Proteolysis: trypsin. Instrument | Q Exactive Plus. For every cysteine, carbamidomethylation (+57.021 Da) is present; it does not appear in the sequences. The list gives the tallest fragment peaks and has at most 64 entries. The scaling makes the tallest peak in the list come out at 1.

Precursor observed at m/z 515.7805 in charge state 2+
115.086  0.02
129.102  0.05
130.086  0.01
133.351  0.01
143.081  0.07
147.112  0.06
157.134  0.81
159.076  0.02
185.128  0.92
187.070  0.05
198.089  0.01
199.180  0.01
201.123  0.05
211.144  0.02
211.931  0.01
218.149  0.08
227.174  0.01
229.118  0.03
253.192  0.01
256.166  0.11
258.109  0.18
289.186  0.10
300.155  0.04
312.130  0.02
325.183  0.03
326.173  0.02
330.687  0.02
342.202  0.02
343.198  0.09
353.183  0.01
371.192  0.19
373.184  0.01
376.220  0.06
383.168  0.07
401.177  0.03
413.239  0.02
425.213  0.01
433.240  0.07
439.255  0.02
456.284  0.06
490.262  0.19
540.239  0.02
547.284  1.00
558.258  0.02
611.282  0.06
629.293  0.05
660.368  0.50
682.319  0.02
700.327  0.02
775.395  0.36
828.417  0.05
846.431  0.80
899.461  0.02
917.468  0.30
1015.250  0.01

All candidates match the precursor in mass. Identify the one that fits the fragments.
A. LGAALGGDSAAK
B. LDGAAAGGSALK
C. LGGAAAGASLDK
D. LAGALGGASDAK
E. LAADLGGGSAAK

LAADLGGGSAAK, choice E. For the b and y ions, the match counts are 5 for A, 4 for B, 2 for C, 5 for D and 15 for E.

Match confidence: 0.99
Fragment matches: 115.086 (int(AA-CO)) | 129.102 (y1-H2O) | 130.086 (y1-NH3) | 143.081 (int(AA)) | 147.112 (y1) | 157.134 (a2) | 159.076 (int(SA)) | 185.128 (b2) | 187.070 (int(AD)) | 201.123 (y2-NH3) | 218.149 (y2) | 229.118 (int(DL)) | 256.166 (b3) | 258.109 (int(AAD)) | 289.186 (y3) | 300.155 (int(ADL)) | 330.687 (y8 2+) | 343.198 (a4) | 353.183 (b4-H2O) | 371.192 (b4) | 376.220 (y4) | 433.240 (y5) | 490.262 (y6) | 547.284 (y7) | 660.368 (y8) | 775.395 (y9) | 828.417 (y10-H2O) | 846.431 (y10) | 899.461 (y11-H2O) | 917.468 (y11)